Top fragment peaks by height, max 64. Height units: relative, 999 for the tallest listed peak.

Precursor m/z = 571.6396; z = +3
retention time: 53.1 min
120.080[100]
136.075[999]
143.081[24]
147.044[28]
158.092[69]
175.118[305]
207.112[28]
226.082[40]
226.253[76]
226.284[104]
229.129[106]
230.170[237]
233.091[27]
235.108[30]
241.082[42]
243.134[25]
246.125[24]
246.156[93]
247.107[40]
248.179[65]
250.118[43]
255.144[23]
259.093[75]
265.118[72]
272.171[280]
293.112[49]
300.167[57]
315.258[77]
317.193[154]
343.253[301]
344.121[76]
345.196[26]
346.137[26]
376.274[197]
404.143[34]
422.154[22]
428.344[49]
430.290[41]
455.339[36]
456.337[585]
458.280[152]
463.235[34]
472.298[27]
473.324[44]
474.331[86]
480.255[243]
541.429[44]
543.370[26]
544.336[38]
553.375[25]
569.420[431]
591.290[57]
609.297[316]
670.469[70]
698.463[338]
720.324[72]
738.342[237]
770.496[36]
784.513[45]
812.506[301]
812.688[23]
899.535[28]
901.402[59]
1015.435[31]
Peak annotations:
  175.118 y1 +R
  246.156 y2 +A
  317.193 y3 +A
  480.255 y4 +Y
  609.297 y5 +E
  738.342 y6 +E
  901.402 y7 +Y
  343.253 b1 +(+229.16)-L
  456.337 b2 +L
  569.420 b3 +L
  698.463 b4 +E
  812.506 b5 +N
  158.092 y1-NH3
  229.129 y2-NH3
  300.167 y3-NH3
  591.290 y5-H2O
  720.324 y6-H2O
  315.258 a1
  428.344 a2
  541.429 a3
  670.469 a4
  784.513 a5
  143.081 int AA
  207.112 int YA-CO
  235.108 int YA
  241.082 int EE-H2O
  243.134 int LE
  259.093 int EE
  265.118 int YE-CO
  293.112 int YE
  404.143 int YEE-H2O
  422.154 int YEE
  136.075 Y immonium
  230.170 intact tag
Possible peptides:
1. (+229.16)-LLLENYEEYAAR - 99%
Modifications: a TMT 6/10/11-plex tag on the N-terminus
Molecular formula: C75[13C]4H122N17[15N]O24
Precursor mass error: -0.8 ppm
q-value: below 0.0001
Protein match: Ubiquitin-conjugating enzyme E2 S (UBE2S, Q16763)
Residues: 136-147
Taxon: Homo sapiens
Measured neutral mass: 1711.897 Da

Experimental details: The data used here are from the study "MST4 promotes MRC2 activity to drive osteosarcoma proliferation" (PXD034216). Biological source: Homo sapiens. Sample conditions: strain: SaOS-2; material: osteosarcoma cells; tmt mix: MST4 overexpression and empty vector control, three replicates each. The digest was prepared with trypsin. Which instrument and fragmentation? Orbitrap Fusion and HCD.